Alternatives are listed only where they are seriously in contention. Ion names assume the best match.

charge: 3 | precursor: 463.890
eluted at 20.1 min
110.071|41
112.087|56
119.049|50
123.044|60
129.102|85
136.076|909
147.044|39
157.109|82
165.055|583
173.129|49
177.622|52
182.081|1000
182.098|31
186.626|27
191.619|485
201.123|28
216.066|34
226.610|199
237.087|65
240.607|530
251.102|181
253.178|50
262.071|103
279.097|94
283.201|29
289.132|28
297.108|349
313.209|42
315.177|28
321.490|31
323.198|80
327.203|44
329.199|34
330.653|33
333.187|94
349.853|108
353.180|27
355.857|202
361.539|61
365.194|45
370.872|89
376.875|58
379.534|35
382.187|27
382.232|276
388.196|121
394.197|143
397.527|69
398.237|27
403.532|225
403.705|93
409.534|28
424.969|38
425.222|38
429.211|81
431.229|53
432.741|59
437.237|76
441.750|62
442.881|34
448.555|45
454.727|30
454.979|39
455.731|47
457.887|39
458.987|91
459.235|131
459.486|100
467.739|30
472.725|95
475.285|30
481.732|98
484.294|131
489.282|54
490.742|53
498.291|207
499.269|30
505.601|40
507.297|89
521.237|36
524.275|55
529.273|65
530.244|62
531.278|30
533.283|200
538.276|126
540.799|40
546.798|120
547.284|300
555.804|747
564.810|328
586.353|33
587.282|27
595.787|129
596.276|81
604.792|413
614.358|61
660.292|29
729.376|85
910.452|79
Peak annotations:
182.08: y1
297.11: y2
910.45: y8
455.73: y8²⁺
313.21: b2
157.11: b2²⁺
240.61: b3²⁺
289.13: b4²⁺
403.71: b6²⁺
490.74: b8²⁺
547.28: b9²⁺
604.79: b10²⁺
279.10: y2-H2O
382.23: b3-H3PO4
191.62: b3-H3PO4²⁺
660.29: b5-H2O
330.65: b5-H2O²⁺
398.24: b7-H3PO4²⁺
441.75: b8-H3PO4²⁺
481.73: b8-H2O²⁺
498.29: b9-H3PO4²⁺
538.28: b9-H2O²⁺
555.80: b10-H3PO4²⁺
595.79: b10-H2O²⁺
596.28: b10-NH3²⁺
431.23: precursor-H3PO4³⁺
457.89: precursor-H2O³⁺
173.13: int SL-CO
201.12: int SL
327.20: int PTK
112.09: imm(R-NH3)
136.08: imm(Y)
ID: RRS[+79.9663]PTKSSLDY (0.99)
PTMs: phosphorylation on S3
Molecular formula: C55H93N18O22P
Matched intensity: 54%
Cleavages seen: 7 of 10
Species: Homo sapiens
Observed mass: 1388.648 Da

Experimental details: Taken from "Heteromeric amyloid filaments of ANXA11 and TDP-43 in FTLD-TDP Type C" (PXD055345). The biological material was derived from Homo sapiens. Conditions of this sample: material: prefrontal cortex, sarkosyl-insoluble filament extract; clinical group: FTLD-TDP type C; extract: sarkosyl-insoluble, chymotrypsin digest; fraction: 1. The protease used was chymotrypsin. How were the spectra acquired? On Q Exactive Plus, using HCD.